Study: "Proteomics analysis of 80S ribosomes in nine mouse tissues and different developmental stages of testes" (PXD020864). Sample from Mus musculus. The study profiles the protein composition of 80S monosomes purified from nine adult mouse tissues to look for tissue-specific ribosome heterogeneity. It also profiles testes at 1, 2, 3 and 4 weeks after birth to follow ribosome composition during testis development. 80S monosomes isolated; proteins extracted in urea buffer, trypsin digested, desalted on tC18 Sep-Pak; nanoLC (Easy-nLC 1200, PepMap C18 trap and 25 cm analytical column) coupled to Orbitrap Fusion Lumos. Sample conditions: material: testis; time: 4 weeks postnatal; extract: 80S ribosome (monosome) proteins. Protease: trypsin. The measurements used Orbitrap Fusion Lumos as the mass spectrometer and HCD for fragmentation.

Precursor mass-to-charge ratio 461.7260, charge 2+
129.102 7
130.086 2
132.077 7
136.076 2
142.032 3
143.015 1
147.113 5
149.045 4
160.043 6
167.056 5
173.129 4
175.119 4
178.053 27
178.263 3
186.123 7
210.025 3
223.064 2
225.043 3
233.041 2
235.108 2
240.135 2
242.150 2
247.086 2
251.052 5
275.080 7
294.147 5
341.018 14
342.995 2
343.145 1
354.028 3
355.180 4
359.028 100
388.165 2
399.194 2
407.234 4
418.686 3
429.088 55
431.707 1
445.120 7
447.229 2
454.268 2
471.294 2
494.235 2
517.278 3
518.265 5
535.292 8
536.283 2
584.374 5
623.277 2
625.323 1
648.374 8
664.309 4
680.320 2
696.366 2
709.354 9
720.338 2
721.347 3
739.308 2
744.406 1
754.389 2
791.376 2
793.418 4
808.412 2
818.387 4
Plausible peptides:
#1 NC(+57.02)IQLM(+15.99)K - 90%
Modifications: carbamidomethylation on C2 and oxidation on M6 | Calculated mass: 921.4412 Da | Error: -4.1 ppm | Matched intensity: 17% | Protein match: Tripeptidyl-peptidase 2 (Tpp2, Q64514) | Protein's organism: Mus musculus | Residues the ladder does not order: none
Labelled peaks:
147.113  y1
294.147  y2
407.234  y3
535.292  y4
648.374  y5
808.412  y6
275.080  b2
388.165  b3
129.102  y1-H2O
130.086  y1-NH3
471.294  y4-CH4SO
517.278  y4-H2O
518.265  y4-NH3
584.374  y5-CH4SO
744.406  y6-CH4SO
791.376  y6-NH3
247.086  a2